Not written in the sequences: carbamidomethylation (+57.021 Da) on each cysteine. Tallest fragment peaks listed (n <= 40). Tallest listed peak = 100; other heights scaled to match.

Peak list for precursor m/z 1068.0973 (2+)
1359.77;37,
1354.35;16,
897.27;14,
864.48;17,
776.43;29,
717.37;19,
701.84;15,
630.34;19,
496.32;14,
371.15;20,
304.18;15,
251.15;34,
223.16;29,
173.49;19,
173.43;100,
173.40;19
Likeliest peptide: HLAQGVGIPTLAIFSPSADLK, tentative
What each peak is:
* 630.34 = y6
* 717.37 = y7
* 1359.77 = y13
* 251.15 = b2
* 776.43 = b8
* 304.18 = b3-H2O
* 223.16 = a2

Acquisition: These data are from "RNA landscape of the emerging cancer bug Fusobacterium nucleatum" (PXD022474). The sample was taken from Fusobacterium nucleatum subsp. nucleatum ATCC 23726. The sample: strain: ATCC 23726. Cleaved with trypsin. How were the spectra acquired? On Orbitrap Fusion, using HCD.